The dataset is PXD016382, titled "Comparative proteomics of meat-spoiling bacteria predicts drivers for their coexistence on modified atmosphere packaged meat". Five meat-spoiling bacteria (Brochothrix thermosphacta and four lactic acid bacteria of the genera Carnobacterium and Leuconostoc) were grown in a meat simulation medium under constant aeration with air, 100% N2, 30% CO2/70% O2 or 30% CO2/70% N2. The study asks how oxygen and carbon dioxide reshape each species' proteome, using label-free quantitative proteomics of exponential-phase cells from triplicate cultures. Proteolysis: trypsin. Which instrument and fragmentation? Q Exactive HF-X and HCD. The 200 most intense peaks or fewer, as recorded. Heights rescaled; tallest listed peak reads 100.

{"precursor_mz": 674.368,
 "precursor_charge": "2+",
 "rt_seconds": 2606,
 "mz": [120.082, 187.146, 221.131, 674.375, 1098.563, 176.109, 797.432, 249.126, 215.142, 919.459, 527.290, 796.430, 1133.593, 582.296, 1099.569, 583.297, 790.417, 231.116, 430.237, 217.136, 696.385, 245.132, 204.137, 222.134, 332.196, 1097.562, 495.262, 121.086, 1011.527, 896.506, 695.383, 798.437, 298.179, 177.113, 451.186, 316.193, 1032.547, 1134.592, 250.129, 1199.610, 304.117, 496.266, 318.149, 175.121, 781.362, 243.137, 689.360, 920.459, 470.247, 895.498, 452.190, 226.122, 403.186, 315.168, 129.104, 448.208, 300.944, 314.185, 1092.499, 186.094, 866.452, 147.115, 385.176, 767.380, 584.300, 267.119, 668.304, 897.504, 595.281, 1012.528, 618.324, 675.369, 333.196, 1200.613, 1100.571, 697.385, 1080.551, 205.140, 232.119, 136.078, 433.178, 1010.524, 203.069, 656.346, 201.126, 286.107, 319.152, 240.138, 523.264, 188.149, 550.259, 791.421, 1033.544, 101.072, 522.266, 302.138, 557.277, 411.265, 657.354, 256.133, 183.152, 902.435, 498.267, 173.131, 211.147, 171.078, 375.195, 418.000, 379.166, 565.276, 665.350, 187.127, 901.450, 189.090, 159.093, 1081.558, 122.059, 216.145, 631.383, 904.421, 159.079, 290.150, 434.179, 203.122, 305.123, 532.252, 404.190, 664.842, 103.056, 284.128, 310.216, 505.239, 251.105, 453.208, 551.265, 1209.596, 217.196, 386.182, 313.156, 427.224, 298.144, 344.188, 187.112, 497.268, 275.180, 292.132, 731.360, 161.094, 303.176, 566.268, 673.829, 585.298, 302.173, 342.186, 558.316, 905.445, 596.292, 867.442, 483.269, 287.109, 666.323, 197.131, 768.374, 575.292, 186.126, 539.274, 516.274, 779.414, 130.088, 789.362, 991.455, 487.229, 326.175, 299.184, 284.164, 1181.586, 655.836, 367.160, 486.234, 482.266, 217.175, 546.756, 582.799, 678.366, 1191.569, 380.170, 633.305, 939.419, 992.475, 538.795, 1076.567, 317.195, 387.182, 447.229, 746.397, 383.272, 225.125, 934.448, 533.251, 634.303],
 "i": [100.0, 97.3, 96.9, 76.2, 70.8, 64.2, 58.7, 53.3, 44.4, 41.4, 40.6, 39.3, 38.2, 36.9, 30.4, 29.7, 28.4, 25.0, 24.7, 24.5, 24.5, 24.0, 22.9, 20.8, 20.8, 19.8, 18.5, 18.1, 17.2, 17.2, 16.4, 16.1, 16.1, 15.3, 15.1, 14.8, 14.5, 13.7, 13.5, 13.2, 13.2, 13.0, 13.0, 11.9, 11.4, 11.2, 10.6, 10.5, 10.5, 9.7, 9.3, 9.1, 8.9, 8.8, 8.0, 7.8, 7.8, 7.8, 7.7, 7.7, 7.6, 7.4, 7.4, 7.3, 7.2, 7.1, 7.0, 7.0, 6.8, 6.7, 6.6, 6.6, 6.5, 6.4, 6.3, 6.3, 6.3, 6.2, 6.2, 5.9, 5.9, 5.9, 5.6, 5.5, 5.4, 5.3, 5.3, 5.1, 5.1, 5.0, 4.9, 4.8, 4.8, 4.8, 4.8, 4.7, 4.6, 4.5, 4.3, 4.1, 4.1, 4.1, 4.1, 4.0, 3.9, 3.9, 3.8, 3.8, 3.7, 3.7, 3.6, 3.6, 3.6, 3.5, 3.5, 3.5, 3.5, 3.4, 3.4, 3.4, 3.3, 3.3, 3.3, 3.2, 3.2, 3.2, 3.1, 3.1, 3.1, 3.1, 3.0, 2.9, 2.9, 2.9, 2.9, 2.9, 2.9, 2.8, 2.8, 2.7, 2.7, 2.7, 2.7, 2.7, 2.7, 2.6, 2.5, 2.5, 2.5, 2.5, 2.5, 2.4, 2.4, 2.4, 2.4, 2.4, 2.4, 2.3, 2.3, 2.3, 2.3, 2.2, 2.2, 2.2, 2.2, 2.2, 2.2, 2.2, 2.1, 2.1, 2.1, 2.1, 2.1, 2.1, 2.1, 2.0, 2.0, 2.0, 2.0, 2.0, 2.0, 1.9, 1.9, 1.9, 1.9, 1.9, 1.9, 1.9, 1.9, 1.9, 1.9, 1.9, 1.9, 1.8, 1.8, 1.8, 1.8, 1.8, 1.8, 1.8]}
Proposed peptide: TITIETANTLDR - high, 99%
PTMs: none | Elemental formula: C56H98N16O22 | Calculated monoisotopic mass: 1346.7042 Da | Backbone bonds with an ion: 8 of 11 | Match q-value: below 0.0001 | Measured neutral mass: 1346.721 Da
What each peak is:
187.146,a2
215.142,b2
919.459,y8
1133.593,y10
790.417,y7
298.179,b3-H2O
316.193,b3
1032.547,y9
1134.592,y10 13C
175.121,y1
689.360,y6
920.459,y8 13C
618.324,y5
188.149,a2 13C
791.421,y7 13C
1033.544,y9 13C
302.138,internal-ETA
411.265,b4-H2O
902.435,y8-NH3
901.450,y8-H2O
216.145,b2 13C
290.150,y2
284.128,internal-ETA-H2O
344.188,internal-TIE
558.316,b5
197.131,b2-H2O
326.175,internal-TIE-H2O
299.184,b3-H2O 13C
317.195,b3 13C
Probable second peptide in the scan: FTSDVTLSYQGK/2 at m/z 673.34, with y1 147.115, y2 204.137, b2 249.126, y3 332.196, b4 451.186, y4 495.262, b5 550.259, y5 582.296, y6 695.383, y7 796.430, y8 895.498, y9 1010.524, y10 1097.562